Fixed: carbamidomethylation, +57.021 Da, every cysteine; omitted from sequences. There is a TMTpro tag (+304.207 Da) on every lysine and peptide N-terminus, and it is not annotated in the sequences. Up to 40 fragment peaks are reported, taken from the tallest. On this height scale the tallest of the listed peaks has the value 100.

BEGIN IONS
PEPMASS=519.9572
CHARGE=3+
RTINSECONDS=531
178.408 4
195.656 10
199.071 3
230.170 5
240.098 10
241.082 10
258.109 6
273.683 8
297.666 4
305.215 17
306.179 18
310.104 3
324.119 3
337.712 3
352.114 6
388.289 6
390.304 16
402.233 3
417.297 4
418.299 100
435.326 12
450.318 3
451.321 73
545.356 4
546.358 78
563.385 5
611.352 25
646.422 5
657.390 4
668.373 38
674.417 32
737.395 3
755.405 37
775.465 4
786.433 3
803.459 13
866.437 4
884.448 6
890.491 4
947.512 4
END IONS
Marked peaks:
- 451.321: y1 +K
- 611.352: y2 +C
- 306.179: y2²⁺
- 668.373: y3 +G
- 755.405: y4 +S
- 884.448: y5 +E
- 418.299: b1 +I
- 546.358: b2 +Q
- 674.417: b3 +Q
- 803.459: b4 +E
- 890.491: b5 +S
- 947.512: b6 +G
- 297.666: y2-NH3²⁺
- 737.395: y4-H2O
- 866.437: y5-H2O
- 657.390: b3-NH3
- 786.433: b4-NH3
- 390.304: a1
- 646.422: a3
- 775.465: a4
- 240.098: QE-H2O internal
- 258.109: QE internal
- 305.215: tag ion
Putative peptide: IQQESGCK
Certainty: 99%
Mods: only the fixed ones; Precursor mass error: +1.3 ppm; Intensity explained: 85%; Cleavages seen: 7 of 7; Organism: Homo sapiens; Order taken from the database: none

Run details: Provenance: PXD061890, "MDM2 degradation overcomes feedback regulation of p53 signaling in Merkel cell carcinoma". Species sampled: Homo sapiens. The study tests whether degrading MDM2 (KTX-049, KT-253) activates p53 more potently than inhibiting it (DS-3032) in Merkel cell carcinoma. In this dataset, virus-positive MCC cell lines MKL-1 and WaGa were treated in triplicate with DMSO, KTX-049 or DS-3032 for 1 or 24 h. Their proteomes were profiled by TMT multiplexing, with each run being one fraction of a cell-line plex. The peptides result from digestion with trypsin. Recorded with HCD fragmentation (instrument: Orbitrap Fusion Lumos).